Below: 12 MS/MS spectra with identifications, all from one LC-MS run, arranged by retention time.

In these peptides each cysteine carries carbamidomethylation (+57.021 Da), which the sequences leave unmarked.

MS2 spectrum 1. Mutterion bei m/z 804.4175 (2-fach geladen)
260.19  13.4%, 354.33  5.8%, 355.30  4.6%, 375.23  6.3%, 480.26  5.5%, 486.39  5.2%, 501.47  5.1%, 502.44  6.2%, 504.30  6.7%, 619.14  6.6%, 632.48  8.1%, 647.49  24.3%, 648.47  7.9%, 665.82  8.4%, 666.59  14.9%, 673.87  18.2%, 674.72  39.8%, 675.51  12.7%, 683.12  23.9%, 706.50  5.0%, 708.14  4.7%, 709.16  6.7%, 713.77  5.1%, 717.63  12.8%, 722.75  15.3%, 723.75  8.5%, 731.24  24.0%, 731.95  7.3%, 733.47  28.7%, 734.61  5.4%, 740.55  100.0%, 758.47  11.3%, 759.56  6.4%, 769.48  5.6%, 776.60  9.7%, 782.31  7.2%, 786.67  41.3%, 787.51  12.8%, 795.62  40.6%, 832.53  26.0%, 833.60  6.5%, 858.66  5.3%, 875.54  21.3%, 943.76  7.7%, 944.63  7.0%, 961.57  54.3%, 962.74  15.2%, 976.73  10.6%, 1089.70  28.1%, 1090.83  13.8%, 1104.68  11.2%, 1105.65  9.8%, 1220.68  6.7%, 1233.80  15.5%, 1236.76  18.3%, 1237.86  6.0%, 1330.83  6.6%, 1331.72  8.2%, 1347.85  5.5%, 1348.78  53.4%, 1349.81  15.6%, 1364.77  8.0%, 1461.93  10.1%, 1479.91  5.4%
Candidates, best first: {"KDQFKEVTQEDLK": "99%"}
Formula: C70H114N18O25
Precursor mass error: +0.1 ppm
Bond coverage: 12 of 12
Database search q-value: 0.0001
Source protein: Alkyl hydroperoxide reductase C (ahpC, P0A0B5)
Peaks accounted for: 260.19 -> y2+, 375.23 -> y3+, 504.30 -> y4+, 632.48 -> y5+, 733.47 -> y6+, 832.53 -> y7+, 961.57 -> y8+, 1089.70 -> y9+, 1236.76 -> y10+, 619.14 -> y10++, 1364.77 -> y11+, 683.12 -> y11++, 1479.91 -> y12+, 740.55 -> y12++, 647.49 -> b5+, 776.60 -> b6+, 875.54 -> b7+, 976.73 -> b8+, 1104.68 -> b9+, 1233.80 -> b10+, 1348.78 -> b11+, 1461.93 -> b12+, 486.39 -> y4-H2O+, 1347.85 -> y11-NH3+, 354.33 -> b3-H2O+, 501.47 -> b4-H2O+, 502.44 -> b4-NH3+, 758.47 -> b6-H2O+, 858.66 -> b7-NH3+, 1330.83 -> b11-H2O+, 1331.72 -> b11-NH3+, 795.62 -> prec-H2O++, 648.47 -> b5+ isotope, 734.61 -> y6+ isotope, 833.60 -> y7+ isotope, 962.74 -> y8+ isotope, 1090.83 -> y9+ isotope, 1105.65 -> b9+ isotope, 1237.86 -> y10+ isotope, 1349.81 -> b11+ isotope

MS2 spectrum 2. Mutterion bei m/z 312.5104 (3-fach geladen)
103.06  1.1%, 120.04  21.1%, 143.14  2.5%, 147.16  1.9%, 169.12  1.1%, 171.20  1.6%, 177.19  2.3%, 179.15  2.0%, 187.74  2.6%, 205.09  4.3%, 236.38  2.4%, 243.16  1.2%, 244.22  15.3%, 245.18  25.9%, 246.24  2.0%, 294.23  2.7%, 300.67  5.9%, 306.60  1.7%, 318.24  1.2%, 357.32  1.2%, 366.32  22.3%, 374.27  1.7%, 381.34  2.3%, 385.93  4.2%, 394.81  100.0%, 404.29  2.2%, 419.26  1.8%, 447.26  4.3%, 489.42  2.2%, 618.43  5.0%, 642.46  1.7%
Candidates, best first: {"FGLEDKVK": "99%"}
Formula: C43H70N10O13
Precursor mass error: -3.2 ppm
Bond coverage: 5 of 7
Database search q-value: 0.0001
Source protein: 5-methyltetrahydrofolate-homocysteine methyltransferase (metH, A0A0H3KAS5)
Peaks accounted for: 187.74 -> y3++, 489.42 -> y4+, 245.18 -> y4++, 618.43 -> y5+, 366.32 -> y6++, 394.81 -> y7++, 205.09 -> b2+, 318.24 -> b3+, 447.26 -> b4+, 236.38 -> y4-H2O++, 300.67 -> y5-H2O++, 385.93 -> y7-H2O++, 177.19 -> a2+, 120.04 -> Imm-F

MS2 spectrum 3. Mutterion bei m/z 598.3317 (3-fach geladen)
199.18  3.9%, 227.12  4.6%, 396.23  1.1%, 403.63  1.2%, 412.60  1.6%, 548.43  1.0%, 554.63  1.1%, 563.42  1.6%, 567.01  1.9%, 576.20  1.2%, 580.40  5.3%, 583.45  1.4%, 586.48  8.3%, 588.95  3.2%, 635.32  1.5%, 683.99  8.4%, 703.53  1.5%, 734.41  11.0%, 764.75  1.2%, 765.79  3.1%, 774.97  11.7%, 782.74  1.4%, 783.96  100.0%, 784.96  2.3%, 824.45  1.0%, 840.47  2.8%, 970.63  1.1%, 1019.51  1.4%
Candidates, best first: {"IIVTPHLGASTVEAQEK": "99%"}
Formula: C79H133N21O26
Precursor mass error: +0.1 ppm
Bond coverage: 4 of 16
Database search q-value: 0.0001
Source protein: D-3-phosphoglycerate dehydrogenase (serA, A0A0H3KDB7)
Peaks accounted for: 683.99 -> y13++, 734.41 -> y14++, 783.96 -> y15++, 840.47 -> y16++, 227.12 -> b2+, 774.97 -> y15-H2O++, 199.18 -> a2+, 586.48 -> b12-H2O++ or y5-H2O+

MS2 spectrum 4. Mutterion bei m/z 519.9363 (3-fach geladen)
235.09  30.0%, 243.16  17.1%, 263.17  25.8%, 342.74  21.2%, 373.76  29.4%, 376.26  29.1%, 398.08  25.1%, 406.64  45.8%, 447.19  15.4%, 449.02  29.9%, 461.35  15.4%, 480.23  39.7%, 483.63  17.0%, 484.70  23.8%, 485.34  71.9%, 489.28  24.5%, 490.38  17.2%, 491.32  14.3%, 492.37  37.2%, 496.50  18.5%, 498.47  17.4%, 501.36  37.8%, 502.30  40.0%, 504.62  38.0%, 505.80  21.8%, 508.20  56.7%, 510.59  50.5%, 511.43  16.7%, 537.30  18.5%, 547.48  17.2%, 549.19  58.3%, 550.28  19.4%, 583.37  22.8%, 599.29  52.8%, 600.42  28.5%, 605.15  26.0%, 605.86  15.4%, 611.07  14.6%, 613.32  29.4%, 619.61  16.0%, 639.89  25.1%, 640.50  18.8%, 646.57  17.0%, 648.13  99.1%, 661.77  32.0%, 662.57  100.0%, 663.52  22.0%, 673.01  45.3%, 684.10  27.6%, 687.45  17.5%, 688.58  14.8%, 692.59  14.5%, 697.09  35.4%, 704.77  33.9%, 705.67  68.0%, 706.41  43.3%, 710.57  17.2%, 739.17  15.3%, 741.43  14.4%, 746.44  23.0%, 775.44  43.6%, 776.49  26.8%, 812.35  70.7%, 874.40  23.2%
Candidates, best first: {"THFNIAGAFNPNVR": "99%"}
Formula: C70H104N22O19
Precursor mass error: +1.4 ppm
Bond coverage: 7 of 13
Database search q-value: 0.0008
Source protein: 5-methyltetrahydrofolate-homocysteine methyltransferase (metH, A0A0H3KAS5)
Peaks accounted for: 485.34 -> y4+, 599.29 -> y5+, 746.44 -> y6+, 874.40 -> y8+, 613.32 -> b5+, 342.74 -> b6++, 741.43 -> b7+, 812.35 -> b8+, 406.64 -> b8++, 480.23 -> b9++, 537.30 -> b10++, 692.59 -> b13++

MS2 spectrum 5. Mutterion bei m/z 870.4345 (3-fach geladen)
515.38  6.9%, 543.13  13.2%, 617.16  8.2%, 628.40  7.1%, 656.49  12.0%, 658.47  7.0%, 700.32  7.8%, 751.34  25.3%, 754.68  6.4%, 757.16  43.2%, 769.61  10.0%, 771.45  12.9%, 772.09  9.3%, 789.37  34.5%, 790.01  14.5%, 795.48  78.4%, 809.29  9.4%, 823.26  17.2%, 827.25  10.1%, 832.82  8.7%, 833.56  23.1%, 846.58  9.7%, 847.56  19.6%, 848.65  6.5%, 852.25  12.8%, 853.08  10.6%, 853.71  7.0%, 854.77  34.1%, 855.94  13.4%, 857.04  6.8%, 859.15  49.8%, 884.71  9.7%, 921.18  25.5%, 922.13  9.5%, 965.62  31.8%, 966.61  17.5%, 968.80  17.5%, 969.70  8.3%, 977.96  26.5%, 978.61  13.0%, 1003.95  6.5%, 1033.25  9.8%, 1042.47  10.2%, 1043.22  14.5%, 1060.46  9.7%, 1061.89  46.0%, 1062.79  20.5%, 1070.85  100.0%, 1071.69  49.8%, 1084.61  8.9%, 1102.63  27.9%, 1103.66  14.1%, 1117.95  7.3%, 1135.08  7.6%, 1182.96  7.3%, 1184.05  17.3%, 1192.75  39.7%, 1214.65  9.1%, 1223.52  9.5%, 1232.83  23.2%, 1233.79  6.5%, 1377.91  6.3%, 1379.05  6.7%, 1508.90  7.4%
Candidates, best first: {"LLDKGEIDANYFQHTPYLNTEK": "99%"}
Formula: C118H177N29O38
Precursor mass error: +0.3 ppm
Bond coverage: 12 of 21
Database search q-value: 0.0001
Source protein: Lipoprotein (NWMN_0782, A0A0H3K6X5)
Peaks accounted for: 965.62 -> y8+, 1102.63 -> y9+, 1377.91 -> y11+, 921.18 -> y15++, 977.96 -> y16++, 1042.47 -> y17++, 1070.85 -> y18++, 757.16 -> y19+++, 795.48 -> y20+++, 656.49 -> b6+, 769.61 -> b7+, 884.71 -> b8+, 617.16 -> b11++, 754.68 -> b13++, 823.26 -> b14++, 1003.95 -> b17++, 1060.46 -> b18++, 846.58 -> y7-H2O+, 847.56 -> y7-NH3+, 1084.61 -> y9-H2O+, 1033.25 -> y17-H2O++, 1214.65 -> b11-H2O+, 628.40 -> a6+, 848.65 -> y7-NH3+ isotope, 966.61 -> y8+ isotope, 1103.66 -> y9+ isotope, 1379.05 -> y11+ isotope

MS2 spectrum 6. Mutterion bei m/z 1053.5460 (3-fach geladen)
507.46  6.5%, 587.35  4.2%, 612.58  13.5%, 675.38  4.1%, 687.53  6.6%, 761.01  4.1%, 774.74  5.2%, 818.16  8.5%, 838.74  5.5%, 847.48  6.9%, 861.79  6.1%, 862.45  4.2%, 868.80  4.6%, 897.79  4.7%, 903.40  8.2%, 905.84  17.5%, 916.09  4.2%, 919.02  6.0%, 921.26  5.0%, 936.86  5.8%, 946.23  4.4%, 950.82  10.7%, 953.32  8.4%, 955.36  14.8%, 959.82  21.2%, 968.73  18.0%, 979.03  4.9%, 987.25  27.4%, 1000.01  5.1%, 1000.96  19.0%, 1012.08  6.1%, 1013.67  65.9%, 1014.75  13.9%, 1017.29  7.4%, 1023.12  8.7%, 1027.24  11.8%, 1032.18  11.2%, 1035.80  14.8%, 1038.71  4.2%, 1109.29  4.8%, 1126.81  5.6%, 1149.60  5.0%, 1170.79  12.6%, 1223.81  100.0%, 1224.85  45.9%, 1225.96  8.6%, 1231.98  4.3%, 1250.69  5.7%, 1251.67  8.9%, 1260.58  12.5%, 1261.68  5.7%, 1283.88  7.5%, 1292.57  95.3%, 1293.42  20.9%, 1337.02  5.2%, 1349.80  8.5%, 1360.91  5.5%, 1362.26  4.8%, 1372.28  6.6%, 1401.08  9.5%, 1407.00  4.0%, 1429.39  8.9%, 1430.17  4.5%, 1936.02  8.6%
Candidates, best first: {"SLTGGCPM(ox)GPYIVTKDELPLPENVNIVTK": "95%"}
Formula: C139H228N34O45S2
Precursor mass error: +3.9 ppm
Bond coverage: 13 of 28
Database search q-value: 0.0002
Source protein: Uncharacterized protein SAV0968 (SAV0968, Q99VC2)
Peaks accounted for: 1013.67 -> y9+, 507.46 -> y9++, 1126.81 -> y10+, 1223.81 -> y11+, 612.58 -> y11++, 1337.02 -> y12+, 905.84 -> y16++, 955.36 -> y17++, 1292.57 -> y23++, 1372.28 -> y24++, 1401.08 -> y25++, 1429.39 -> y26++, 953.32 -> y26+++, 987.25 -> y27+++, 1250.69 -> b12+, 1349.80 -> b13+, 847.48 -> b16++, 1936.02 -> b18+, 968.73 -> b18++, 1017.29 -> b19++, 1407.00 -> b26++, 946.23 -> y17-H2O++, 959.82 -> b18-H2O++, 903.40 -> b17-H2O++ or b17-NH3++, 1014.75 -> y9+ isotope, 1224.85 -> y11+ isotope

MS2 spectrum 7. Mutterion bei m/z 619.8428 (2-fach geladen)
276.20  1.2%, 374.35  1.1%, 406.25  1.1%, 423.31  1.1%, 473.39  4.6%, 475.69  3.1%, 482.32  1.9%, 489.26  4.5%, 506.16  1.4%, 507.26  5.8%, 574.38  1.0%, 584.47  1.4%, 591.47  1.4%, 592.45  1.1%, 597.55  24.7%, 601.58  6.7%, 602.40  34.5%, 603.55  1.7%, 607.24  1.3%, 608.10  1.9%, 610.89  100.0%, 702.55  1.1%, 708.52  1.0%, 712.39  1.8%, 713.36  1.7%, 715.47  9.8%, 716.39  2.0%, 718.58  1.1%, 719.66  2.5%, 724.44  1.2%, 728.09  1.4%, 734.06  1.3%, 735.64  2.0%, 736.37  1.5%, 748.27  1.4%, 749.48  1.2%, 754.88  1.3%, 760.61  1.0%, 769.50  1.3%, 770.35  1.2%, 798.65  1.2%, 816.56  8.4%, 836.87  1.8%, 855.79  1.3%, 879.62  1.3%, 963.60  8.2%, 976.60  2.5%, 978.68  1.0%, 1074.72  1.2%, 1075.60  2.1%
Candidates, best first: {"QFFTIENLVK": "99%"}
Formula: C59H91N13O16
Precursor mass error: +0.3 ppm
Bond coverage: 5 of 9
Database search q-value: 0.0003
Source protein: GntR family regulatory protein (NWMN_1870, A0A0H3KHM2)
Peaks accounted for: 473.39 -> y4+, 602.40 -> y5+, 715.47 -> y6+, 816.56 -> y7+, 963.60 -> y8+, 507.26 -> b4-NH3+, 976.60 -> b8-NH3+, 1075.60 -> b9-NH3+, 610.89 -> prec-H2O++, 603.55 -> y5+ isotope, 716.39 -> y6+ isotope

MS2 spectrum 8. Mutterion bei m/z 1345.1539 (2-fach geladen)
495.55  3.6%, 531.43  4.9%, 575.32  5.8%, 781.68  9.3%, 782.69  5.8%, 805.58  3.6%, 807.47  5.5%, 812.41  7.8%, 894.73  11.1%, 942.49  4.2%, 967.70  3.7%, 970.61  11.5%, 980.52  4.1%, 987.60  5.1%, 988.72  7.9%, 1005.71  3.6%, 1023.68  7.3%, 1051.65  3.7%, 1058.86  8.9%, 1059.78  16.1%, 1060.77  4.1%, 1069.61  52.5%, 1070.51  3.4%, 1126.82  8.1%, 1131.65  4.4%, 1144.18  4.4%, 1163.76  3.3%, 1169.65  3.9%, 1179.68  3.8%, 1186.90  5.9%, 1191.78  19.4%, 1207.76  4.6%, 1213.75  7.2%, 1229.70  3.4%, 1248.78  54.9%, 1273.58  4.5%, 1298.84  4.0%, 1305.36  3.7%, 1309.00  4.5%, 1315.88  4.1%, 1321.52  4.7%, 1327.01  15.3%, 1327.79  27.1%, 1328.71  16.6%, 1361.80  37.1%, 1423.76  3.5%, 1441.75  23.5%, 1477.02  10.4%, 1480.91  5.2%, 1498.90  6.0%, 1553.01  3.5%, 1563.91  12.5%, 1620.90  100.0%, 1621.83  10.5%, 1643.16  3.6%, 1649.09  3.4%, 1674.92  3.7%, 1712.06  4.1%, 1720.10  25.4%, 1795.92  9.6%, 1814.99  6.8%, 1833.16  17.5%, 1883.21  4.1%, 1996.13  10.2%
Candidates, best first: {"YKADESYLVGSDLGPAESYLNIER": "99%"}
Formula: C119H181N29O42
Precursor mass error: +0.5 ppm
Bond coverage: 13 of 23
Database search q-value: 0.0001
Source protein: Pyruvate carboxylase (pycA, A0A0H3JRU9)
Peaks accounted for: 531.43 -> y4+, 807.47 -> y6+, 894.73 -> y7+, 1023.68 -> y8+, 1191.78 -> y10+, 1248.78 -> y11+, 1361.80 -> y12+, 1477.02 -> y13+, 1563.91 -> y14+, 1620.90 -> y15+, 1720.10 -> y16+, 1833.16 -> y17+, 1996.13 -> y18+, 970.61 -> b8+, 1069.61 -> b9+, 1126.82 -> b10+, 1213.75 -> b11+, 1441.75 -> b13+, 1498.90 -> b14+, 1795.92 -> b17+, 1005.71 -> y8-H2O+, 1814.99 -> y17-H2O+, 1051.65 -> b9-H2O+, 1423.76 -> b13-H2O+, 1480.91 -> b14-H2O+, 1070.51 -> b9+ isotope, 1621.83 -> y15+ isotope

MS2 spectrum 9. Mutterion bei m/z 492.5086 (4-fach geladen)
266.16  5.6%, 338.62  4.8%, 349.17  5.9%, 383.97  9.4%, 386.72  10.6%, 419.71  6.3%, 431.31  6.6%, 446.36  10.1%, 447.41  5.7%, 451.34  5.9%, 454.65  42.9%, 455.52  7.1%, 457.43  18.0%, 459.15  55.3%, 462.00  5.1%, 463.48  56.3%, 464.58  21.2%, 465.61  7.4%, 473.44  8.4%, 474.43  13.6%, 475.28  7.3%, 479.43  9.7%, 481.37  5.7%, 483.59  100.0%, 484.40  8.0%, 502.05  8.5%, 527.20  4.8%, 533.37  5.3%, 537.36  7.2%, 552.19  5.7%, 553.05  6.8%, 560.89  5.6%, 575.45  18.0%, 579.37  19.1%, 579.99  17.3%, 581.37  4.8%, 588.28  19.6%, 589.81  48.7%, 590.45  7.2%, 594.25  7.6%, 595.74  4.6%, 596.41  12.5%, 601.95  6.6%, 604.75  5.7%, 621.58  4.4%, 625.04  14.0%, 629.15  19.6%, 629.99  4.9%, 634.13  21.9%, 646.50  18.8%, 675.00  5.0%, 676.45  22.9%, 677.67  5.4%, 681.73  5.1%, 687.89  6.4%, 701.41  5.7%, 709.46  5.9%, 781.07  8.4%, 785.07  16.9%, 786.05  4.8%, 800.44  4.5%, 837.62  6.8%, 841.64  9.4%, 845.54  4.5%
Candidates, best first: {"DKNDDIVHQILTEGLEK": "99%"}
Formula: C84H139N23O31
Precursor mass error: +2.3 ppm
Bond coverage: 9 of 16
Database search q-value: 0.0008
Source protein: Uncharacterized hydrolase SAV2581 (SAV2581, Q99R57)
Peaks accounted for: 446.36 -> y4+, 575.45 -> y5+, 676.45 -> y6+, 634.13 -> y11++, 473.44 -> b4+, 588.28 -> b5+, 701.41 -> b6+, 800.44 -> b7+, 533.37 -> b9++, 589.81 -> b10++, 646.50 -> b11++, 625.04 -> y11-H2O++, 781.07 -> b14-H2O++

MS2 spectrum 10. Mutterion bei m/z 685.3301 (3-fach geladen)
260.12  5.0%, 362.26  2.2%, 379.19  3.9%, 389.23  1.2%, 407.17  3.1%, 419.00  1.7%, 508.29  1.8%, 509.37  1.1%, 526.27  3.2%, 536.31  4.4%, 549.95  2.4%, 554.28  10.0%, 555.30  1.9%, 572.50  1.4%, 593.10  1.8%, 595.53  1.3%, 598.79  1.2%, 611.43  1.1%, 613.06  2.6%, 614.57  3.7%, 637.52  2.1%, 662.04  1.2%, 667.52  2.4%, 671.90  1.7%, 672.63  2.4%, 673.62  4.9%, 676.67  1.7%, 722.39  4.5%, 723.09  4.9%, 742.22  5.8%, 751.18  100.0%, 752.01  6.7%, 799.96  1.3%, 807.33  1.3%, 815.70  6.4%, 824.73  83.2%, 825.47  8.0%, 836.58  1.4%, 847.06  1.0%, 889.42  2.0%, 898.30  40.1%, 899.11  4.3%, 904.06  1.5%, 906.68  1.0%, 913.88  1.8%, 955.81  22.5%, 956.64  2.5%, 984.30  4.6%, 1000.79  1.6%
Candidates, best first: {"SGDFFGTDEFDKITFVTK": "99%"}
Formula: C95H136N20O31
Precursor mass error: +0.2 ppm
Bond coverage: 7 of 17
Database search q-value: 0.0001
Source protein: Uncharacterized protein (NWMN_2585, A0A0H3KFF1)
Peaks accounted for: 614.57 -> y10++, 722.39 -> y12++, 751.18 -> y13++, 824.73 -> y14++, 898.30 -> y15++, 955.81 -> y16++, 637.52 -> y16+++, 984.30 -> y17++, 260.12 -> b3+, 407.17 -> b4+, 554.28 -> b5+, 536.31 -> b5-H2O+, 379.19 -> a4+, 526.27 -> a5+, 555.30 -> b5+ isotope

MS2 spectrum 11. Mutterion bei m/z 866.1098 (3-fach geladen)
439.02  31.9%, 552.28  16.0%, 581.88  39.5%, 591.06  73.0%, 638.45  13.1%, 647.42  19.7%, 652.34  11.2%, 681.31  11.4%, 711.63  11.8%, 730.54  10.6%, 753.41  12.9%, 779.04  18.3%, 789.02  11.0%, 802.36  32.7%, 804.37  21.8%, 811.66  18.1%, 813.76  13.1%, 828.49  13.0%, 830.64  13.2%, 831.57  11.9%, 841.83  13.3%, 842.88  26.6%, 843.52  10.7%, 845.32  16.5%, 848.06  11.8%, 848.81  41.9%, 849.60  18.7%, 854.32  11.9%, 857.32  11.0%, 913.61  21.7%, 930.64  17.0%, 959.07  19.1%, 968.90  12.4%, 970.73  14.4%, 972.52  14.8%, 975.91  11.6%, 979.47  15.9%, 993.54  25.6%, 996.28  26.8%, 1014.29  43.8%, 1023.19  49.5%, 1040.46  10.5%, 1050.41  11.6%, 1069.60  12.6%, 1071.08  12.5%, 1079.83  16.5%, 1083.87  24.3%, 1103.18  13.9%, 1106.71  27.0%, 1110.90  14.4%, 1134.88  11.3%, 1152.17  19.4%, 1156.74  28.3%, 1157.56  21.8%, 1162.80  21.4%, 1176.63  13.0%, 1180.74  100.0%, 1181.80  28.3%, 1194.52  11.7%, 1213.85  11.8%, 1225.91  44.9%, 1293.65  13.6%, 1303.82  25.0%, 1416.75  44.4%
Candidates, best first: {"FYQLPQSEYFLPSQTNFIFVK": "90%"}
Formula: C127H178N26O33
Precursor mass error: +1.0 ppm
Bond coverage: 8 of 20
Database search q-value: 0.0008
Source protein: Histidinol-phosphate aminotransferase (hisC, A6QF32)
Peaks accounted for: 1180.74 -> y10+, 591.06 -> y10++, 1293.65 -> y11+, 647.42 -> y11++, 802.36 -> y13++, 1023.19 -> y17++, 1079.83 -> y18++, 552.28 -> b4+, 993.54 -> b8+, 1156.74 -> b9+, 1303.82 -> b10+, 652.34 -> b10++, 1416.75 -> b11+, 972.52 -> b16++, 1225.91 -> b20++, 1014.29 -> y17-H2O++, 1157.56 -> b9+ isotope, 1181.80 -> y10+ isotope

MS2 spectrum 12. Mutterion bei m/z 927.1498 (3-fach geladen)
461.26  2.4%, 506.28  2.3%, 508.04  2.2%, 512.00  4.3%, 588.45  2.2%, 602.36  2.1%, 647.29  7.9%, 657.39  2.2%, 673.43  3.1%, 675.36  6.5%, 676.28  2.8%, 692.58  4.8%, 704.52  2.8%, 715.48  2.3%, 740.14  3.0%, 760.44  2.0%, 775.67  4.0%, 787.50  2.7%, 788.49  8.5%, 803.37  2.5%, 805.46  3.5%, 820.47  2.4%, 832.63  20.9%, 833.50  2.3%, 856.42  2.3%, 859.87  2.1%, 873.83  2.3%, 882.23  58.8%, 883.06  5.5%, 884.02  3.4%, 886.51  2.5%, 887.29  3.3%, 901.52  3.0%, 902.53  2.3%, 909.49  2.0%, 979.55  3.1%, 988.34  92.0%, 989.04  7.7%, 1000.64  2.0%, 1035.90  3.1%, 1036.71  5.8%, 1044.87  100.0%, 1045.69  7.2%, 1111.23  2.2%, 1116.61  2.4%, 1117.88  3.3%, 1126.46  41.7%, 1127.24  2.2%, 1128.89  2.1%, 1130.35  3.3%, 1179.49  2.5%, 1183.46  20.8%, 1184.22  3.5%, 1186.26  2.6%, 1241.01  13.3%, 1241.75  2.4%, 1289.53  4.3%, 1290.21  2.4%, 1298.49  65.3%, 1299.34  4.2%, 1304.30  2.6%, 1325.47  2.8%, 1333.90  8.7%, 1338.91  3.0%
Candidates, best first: {"LADDNYLLVVNAANTEKDFNWILK": "99%"}
Formula: C127H195N31O39
Precursor mass error: +1.7 ppm
Bond coverage: 12 of 23
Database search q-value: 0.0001
Source protein: Aminomethyltransferase (gcvT, A6QH81)
Peaks accounted for: 673.43 -> y5+, 820.47 -> y6+, 832.63 -> y14++, 882.23 -> y15++, 988.34 -> y17++, 1044.87 -> y18++, 1126.46 -> y19++, 1183.46 -> y20++, 1241.01 -> y21++, 1298.49 -> y22++, 1333.90 -> y23++, 805.46 -> b7+, 1116.61 -> b10+, 1111.23 -> b20++, 788.49 -> b7-NH3+

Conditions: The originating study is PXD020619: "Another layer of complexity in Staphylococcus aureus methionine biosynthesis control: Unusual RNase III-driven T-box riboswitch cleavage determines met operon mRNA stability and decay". The sample was taken from Staphylococcus aureus subsp. aureus str. Newman. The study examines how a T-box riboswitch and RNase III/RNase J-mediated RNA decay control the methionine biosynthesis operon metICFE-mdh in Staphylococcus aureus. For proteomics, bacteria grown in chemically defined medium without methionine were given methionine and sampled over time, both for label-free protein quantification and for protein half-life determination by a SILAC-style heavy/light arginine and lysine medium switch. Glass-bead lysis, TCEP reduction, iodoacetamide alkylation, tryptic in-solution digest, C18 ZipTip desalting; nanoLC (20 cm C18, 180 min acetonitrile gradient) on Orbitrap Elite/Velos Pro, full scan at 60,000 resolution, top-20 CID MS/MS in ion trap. Protease: trypsin. How were the ions fragmented? By CID. Fragment masses are of low resolution, good to about 0.5 m/z.